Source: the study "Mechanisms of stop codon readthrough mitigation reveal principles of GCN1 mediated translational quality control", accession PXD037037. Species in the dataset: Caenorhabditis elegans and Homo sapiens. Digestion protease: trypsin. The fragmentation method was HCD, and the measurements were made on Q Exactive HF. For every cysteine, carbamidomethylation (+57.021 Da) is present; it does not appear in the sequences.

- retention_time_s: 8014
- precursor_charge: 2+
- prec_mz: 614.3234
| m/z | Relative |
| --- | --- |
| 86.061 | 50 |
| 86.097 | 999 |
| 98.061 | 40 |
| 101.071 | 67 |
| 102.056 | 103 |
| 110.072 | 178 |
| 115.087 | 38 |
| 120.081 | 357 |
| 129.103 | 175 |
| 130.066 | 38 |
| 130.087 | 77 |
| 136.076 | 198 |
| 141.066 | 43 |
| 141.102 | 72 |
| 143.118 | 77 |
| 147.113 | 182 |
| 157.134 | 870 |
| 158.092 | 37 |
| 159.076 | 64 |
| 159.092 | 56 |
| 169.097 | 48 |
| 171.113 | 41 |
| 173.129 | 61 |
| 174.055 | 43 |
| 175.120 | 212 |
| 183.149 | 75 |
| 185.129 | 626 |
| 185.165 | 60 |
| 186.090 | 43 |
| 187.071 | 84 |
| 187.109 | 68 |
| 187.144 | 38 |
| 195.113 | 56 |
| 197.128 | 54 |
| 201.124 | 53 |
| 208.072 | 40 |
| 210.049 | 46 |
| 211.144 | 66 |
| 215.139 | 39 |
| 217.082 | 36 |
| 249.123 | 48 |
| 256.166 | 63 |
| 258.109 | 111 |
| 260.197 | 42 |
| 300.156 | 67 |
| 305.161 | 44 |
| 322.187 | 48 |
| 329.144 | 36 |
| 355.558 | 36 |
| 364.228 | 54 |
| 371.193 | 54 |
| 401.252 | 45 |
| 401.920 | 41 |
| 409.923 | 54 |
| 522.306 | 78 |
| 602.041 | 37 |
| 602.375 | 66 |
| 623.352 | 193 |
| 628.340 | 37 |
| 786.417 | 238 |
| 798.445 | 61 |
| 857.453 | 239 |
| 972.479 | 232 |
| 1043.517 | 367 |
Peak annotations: Imm-L/I (86.097), Imm-F (120.081), Imm-Y (136.076), a2 (157.134), y1-NH3 (158.092), AD-CO internal (159.076), SL-CO internal (173.129), y1 (175.120), b2 (185.129), AD internal (187.071), SL internal (201.124), b3 (256.166), ADA internal (258.109), LAD internal (300.156), y2-NH3 (305.161), y2 (322.187), b4 (371.193), y4 (522.306), y5 (623.352), y6 (786.417), y7 (857.453), y8 (972.479), y9 (1043.517)
Candidates: {"ALADAYTSLFR": "secure, 99%"}
Modified residues: none | Calculated mass: 1226.6295 Da | Explained intensity: 68% | Backbone bonds with an ion: 8 of 10 | Protein match: MFS domain-containing protein (CELE_T01H3.3, Q22089) | Position in protein: 371-381 | Protein's organism: Caenorhabditis elegans